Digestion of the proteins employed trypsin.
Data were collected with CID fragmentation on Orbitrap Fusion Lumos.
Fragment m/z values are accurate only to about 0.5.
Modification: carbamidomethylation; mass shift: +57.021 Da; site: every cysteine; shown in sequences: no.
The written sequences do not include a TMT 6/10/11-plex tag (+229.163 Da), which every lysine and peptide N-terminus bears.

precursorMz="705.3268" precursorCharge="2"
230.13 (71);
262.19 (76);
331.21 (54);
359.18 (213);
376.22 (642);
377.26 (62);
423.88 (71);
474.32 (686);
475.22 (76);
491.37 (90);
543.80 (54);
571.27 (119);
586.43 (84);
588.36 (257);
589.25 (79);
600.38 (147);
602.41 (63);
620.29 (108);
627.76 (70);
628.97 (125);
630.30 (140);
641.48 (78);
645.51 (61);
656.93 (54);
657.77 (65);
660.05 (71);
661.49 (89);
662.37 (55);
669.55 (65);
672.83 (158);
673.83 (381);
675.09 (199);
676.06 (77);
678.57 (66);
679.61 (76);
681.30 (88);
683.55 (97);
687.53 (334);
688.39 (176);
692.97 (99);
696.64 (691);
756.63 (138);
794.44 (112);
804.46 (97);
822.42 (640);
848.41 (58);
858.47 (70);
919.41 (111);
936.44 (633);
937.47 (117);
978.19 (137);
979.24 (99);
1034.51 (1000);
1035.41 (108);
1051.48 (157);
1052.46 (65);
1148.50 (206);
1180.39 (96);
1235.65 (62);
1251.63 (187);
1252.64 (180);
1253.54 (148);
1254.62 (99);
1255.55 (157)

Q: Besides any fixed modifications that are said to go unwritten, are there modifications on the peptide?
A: No, none.

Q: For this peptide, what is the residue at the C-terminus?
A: Residue: arginine (R).

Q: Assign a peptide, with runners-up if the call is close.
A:
#1 EDNSFPDNSR, 99%

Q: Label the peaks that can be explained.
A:
y(2) 262.19
a(1) 331.21
b(1) or y(3)-NH3 359.18
y(3) 376.22
y(3) 13C 377.26
b(2) 474.32
b(2) 13C 475.22
y(4) 491.37
b(3)-NH3 or y(5)-NH3 571.27
b(3) or y(5) 588.36
parent-H2O++ 696.64
a(5) 794.44
b(5)-H2O 804.46
y(7) 822.42
b(6) or y(8)-NH3 919.41
y(8) 936.44
y(8) 13C 937.47
b(7) 1034.51
b(7) 13C 1035.41
y(9) 1051.48
y(9) 13C 1052.46
b(8) 1148.50
b(9) 1235.65

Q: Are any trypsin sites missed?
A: Missed sites: 0.

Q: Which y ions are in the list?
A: y2, y3, y4, y7, y8 and y9.

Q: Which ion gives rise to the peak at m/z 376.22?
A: The peak at m/z 376.22 is assigned to y(3), which represents the last 3 residues (NSR), charge 1+.